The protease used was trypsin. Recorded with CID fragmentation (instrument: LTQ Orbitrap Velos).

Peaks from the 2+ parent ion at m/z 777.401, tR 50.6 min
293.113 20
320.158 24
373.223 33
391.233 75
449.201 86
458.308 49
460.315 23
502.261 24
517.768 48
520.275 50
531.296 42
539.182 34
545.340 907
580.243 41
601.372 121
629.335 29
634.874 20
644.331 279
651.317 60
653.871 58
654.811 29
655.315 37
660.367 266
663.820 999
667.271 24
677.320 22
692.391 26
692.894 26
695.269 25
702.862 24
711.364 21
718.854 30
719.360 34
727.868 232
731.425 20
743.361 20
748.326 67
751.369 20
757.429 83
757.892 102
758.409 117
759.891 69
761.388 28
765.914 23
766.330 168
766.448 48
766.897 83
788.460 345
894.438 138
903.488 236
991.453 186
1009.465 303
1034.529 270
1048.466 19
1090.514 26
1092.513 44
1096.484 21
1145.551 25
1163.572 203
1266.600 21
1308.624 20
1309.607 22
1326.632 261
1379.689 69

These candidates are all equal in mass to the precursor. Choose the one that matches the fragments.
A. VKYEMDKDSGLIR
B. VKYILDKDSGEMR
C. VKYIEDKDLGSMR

A

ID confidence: firm
What each peak is: y11++ at 663.820, y5 at 545.340, y7 at 788.460, b8 at 1009.465, y9 at 1034.529, y6 at 660.367, y11 at 1326.632, y8 at 903.488, y12++ at 727.868, y10 at 1163.572, b8-H2O at 991.453, b7 at 894.438, b3 at 391.233, b12 at 1379.689, b6-H2O at 748.326, b5 at 651.317, b4 at 520.275, y4 at 458.308, y9++ at 517.768, y11-H2O++ iso1 at 655.315, internal YEMD at 539.182, y12-NH3++ at 719.360, b3-H2O at 373.223, y11-H2O++ at 654.811, y10-H2O at 1145.551, b4-H2O at 502.261, y11-NH3 at 1309.607, b11 at 1266.600, y11-H2O at 1308.624, internal YE at 293.113